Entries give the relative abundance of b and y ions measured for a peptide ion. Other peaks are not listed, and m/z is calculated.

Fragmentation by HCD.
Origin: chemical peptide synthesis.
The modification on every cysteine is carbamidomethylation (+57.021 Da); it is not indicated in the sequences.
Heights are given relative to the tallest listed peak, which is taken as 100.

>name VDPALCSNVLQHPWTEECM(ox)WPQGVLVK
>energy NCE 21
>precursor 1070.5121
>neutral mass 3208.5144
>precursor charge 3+
# m/z,norm. int. %,Ion
147.113,35,y(1)
215.103,37,b(2)
359.265,34,y(3)
383.193,41,b(4)
496.277,100,b(5)
656.307,48,b(6)
740.466,47,y(7)
938.442,45,y(15)^2+
1006.971,45,y(16)^2+
1069.535,27,b(10)
1073.581,29,y(9)
1127.543,29,y(18)^2+
1277.615,52,y(21)^2+
1357.630,70,y(22)^2+

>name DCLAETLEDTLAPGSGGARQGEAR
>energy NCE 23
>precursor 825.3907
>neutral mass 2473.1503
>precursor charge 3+
# m/z,norm. int. %,Ion
175.119,6,y(1)
246.156,4,y(2)
276.065,52,b(2)
389.149,51,b(3)
451.234,3,y(9)^2+
460.186,34,b(4)
571.787,72,y(12)^2+
589.229,21,b(5)
607.305,42,y(13)^2+
663.847,15,y(14)^2+
690.276,14,b(6)
771.885,39,y(16)^2+
787.417,7,y(7)
803.360,13,b(7)
836.406,100,y(17)^2+
892.948,50,y(18)^2+
932.403,7,b(8)
943.472,76,y(19)^2+
1007.993,73,y(20)^2+
1043.512,65,y(21)^2+
1100.054,35,y(22)^2+
1332.599,4,b(12)

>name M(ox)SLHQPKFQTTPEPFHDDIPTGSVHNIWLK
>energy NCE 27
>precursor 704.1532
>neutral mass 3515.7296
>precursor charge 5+
# m/z,norm. int. %,Ion
147.113,62,y(1)
235.075,22,b(2)
260.197,22,y(2)
348.159,29,b(3)
405.735,77,y(6)^2+
419.716,10,b(7)^2+
446.276,19,y(3)
455.269,11,y(7)^2+
485.218,26,b(4)
493.250,28,b(8)^2+
498.785,7,y(8)^2+
527.296,12,y(9)^2+
557.279,21,b(9)^2+
559.360,13,y(4)
577.965,86,y(15)^3+
607.803,11,b(10)^2+
613.276,54,b(5)
626.346,99,y(11)^2+
626.988,6,y(16)^3+
641.645,25,b(16)^3+
658.327,50,b(11)^2+
659.339,100,y(17)^3+
673.403,40,y(5)
679.988,18,b(17)^3+
682.888,20,y(12)^2+
702.353,6,y(18)^3+
710.329,7,b(6)
718.330,69,b(18)^3+
734.704,80,y(19)^3+
756.025,61,b(19)^3+
768.387,16,y(20)^3+
771.375,71,b(13)^2+
797.915,33,y(14)^2+
802.069,24,y(21)^3+
810.462,57,y(6)
819.901,8,b(14)^2+
838.424,19,b(7)
866.444,31,y(15)^2+
870.076,9,b(23)^3+
893.435,38,b(15)^2+
988.505,15,y(17)^2+
1053.584,11,y(9)
1101.553,16,y(19)^2+
1133.533,16,b(19)^2+
1154.632,8,y(10)
1251.684,20,y(11)

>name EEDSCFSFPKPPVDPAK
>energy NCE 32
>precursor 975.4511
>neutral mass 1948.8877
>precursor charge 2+
# m/z,norm. int. %,Ion
147.113,16,y(1)
218.150,9,y(2)
259.092,4,b(2)
315.203,100,y(3)
374.119,4,b(3)
430.230,10,y(4)
461.151,5,b(4)
591.830,2,y(11)^2+
621.182,6,b(5)
626.351,9,y(6)
665.364,2,y(12)^2+
723.404,95,y(7)
745.379,4,y(13)^2+
768.250,4,b(6)
788.895,10,y(14)^2+
846.409,8,y(15)^2+
851.499,8,y(8)
855.283,6,b(7)
910.930,3,y(16)^2+
948.551,72,y(9)
1002.351,5,b(8)
1095.620,18,y(10)
1182.652,24,y(11)
1227.499,1,b(10)
1324.551,1,b(11)
1329.720,10,y(12)
1489.751,1,y(13)
1635.700,12,b(14)

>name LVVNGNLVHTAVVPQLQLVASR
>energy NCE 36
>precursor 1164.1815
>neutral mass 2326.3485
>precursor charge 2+
# m/z,norm. int. %,Ion
175.119,9,y(1)
213.160,22,b(2)
597.336,7,b(6)
710.420,11,b(7)
946.547,8,b(9)
1011.595,100,y(9)
1110.663,33,y(10)
1118.632,8,b(11)
1209.731,11,y(11)
1280.769,48,y(12)
1381.816,59,y(13)
1518.875,52,y(14)
1617.943,8,y(15)

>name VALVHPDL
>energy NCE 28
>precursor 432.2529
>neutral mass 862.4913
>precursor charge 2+
# m/z,norm. int. %,Ion
132.102,3,y(1)
171.113,57,b(2)
247.129,2,y(2)
284.197,7,b(3)
344.182,46,y(3)
347.200,5,y(6)^2+
366.706,1,b(7)^2+
382.719,1,y(7)^2+
383.265,1,b(4)
481.241,36,y(4)
520.324,2,b(5)
580.309,23,y(5)
617.377,1,b(6)
693.393,83,y(6)
732.404,1,b(7)
764.430,100,y(7)

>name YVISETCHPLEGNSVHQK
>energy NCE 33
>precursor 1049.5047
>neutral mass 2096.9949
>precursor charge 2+
# m/z,norm. int. %,Ion
263.139,58,b(2)
275.171,13,y(2)
376.223,11,b(3)
412.230,68,y(3)
463.255,8,b(4)
769.395,13,y(7)
861.897,12,y(15)^2+
898.438,22,y(8)
918.439,22,y(16)^2+
990.435,31,b(8)
1108.575,100,y(10)
1245.633,13,y(11)

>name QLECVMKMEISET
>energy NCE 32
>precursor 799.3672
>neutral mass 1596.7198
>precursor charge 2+
# m/z,norm. int. %,Ion
120.066,71,y(1)
242.150,100,b(2)
249.108,26,y(2)
336.140,32,y(3)
371.193,94,b(3)
675.317,24,b(11)^2+
837.402,29,y(7)
968.443,36,y(8)
1149.510,89,b(9)
1227.542,34,y(10)
1356.584,27,y(11)